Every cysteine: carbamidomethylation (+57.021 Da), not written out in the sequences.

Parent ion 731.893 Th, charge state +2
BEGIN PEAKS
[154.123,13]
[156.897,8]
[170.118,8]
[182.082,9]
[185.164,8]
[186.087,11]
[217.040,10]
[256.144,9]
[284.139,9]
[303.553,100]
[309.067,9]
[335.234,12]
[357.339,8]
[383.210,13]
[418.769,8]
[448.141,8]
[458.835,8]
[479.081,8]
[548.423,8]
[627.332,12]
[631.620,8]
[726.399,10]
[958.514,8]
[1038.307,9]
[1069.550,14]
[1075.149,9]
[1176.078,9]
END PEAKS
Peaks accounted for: b10 1069.550; b5 627.332; b6 726.399; y1 182.082
Best candidate: VPFPWVGTGQLVY (fairly confident)
Modified residues: none; Molecular formula: C73H103N15O17; Bonds covered: 4 of 12; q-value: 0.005; Protein: Olfactomedin like 3 (OLFML3, A0A5F5PWX1); Residues whose order the peaks leave open: V1-W5, G7-Q10, L11-V12

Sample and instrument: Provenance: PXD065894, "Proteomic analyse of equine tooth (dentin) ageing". The analysed material came from Equus caballus. Label-free proteomics of equine cheek tooth dentin to find protein changes with ageing and with dental disease (apical infection). Teeth came from three groups of five horses: mature adult, old (healthy, age-matched control for disease) and diseased; this dataset is the dentin part of a four-tissue study. Conditions of this sample: material: dentin. The proteins underwent trypsin digestion. What were the spectra measured on? Q Exactive HF.